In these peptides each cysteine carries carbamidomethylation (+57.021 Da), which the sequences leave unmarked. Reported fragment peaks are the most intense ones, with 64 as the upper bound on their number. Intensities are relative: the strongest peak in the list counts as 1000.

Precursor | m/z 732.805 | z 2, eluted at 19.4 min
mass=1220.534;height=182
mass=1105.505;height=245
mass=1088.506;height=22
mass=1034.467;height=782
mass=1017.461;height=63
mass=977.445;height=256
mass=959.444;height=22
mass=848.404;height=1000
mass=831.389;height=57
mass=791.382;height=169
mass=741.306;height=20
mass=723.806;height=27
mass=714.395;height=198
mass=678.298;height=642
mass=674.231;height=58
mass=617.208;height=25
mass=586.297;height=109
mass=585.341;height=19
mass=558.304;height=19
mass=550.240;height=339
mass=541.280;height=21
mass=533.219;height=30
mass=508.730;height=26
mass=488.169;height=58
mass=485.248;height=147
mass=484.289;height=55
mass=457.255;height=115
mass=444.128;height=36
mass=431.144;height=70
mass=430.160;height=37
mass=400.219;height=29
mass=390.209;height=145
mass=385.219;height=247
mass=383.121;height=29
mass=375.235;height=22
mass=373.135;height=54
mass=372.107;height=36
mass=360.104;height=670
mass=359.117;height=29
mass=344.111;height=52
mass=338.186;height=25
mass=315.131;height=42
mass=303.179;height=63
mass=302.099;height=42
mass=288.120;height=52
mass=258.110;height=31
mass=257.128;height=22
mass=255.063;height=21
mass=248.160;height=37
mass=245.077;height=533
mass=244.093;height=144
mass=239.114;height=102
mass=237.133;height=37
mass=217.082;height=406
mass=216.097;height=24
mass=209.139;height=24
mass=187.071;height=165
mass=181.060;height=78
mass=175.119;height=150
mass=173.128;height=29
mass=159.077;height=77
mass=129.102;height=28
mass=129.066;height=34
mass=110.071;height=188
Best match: DEDAGEGIQCSQR
Confidence: secure
Modified residues: only the fixed ones; Molecular formula: C55H89N19O26S; From protein: Endosomal/lysosomal proton channel TMEM175 (TMEM175, Q9BSA9); Location: 23-35; Measured neutral mass: 1463.595 Da
Fragment assignments: {"y7": 848.40, "y9": 1034.47, "b3": 360.10, "y5": 678.30, "b2": 245.08, "a2": 217.08, "y4": 550.24, "y8": 977.45, "y10": 1105.51, "y11": 1220.53, "y6": 791.38, "DA internal": 187.07, "y1": 175.12, "y3": 390.21, "DAG internal": 244.09, "DA-CO internal": 159.08, "b4": 431.14, "y2": 303.18, "b7": 674.23, "EDAG internal": 373.14, "AGEG internal": 315.13, "AG internal": 129.07, "AGE internal": 258.11, "y4-NH3": 533.22, "p-H2O++": 723.81, "y9-H2O++": 508.73, "b6": 617.21, "SQ internal": 216.10, "y8-H2O": 959.44}

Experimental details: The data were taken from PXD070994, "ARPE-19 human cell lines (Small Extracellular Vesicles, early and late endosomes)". The sample comes from Homo sapiens. Sample details: strain: ARPE-19; material: late endosomes; genotype: wild type. Proteolytic enzyme: trypsin. The peptides were measured on Q Exactive HF.